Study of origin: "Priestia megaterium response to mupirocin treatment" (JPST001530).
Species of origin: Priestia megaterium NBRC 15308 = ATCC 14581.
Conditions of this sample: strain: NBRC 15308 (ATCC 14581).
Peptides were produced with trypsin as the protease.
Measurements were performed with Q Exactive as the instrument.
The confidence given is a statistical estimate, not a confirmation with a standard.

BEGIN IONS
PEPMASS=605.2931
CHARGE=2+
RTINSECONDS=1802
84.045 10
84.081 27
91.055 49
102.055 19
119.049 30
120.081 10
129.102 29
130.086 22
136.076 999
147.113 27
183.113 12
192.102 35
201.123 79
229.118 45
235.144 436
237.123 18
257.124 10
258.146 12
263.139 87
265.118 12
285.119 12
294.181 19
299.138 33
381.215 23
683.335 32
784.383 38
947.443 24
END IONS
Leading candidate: VYYTSNTSFK 99%
Monoisotopic mass: 1208.5714 Da
Explained intensity: 84%
Cleavages seen: 6 of 9
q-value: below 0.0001
From protein: Y Y Y domain protein (BG04_3413, A0A0B6AL63)
Residues: 86-95
Fragment annotation: 136.076 -> imm. Y, 235.144 -> a2+, 263.139 -> b2+, 784.383 -> y7+, 683.335 -> y6+, 129.102 -> y1-H2O+, 84.081 -> imm. K-NH3, 147.113 -> y1+, 947.443 -> y8+, 381.215 -> y3+, 130.086 -> y1-NH3+, 294.181 -> y2+, 237.123 -> int YT-CO, 265.118 -> int YT, 120.081 -> imm. F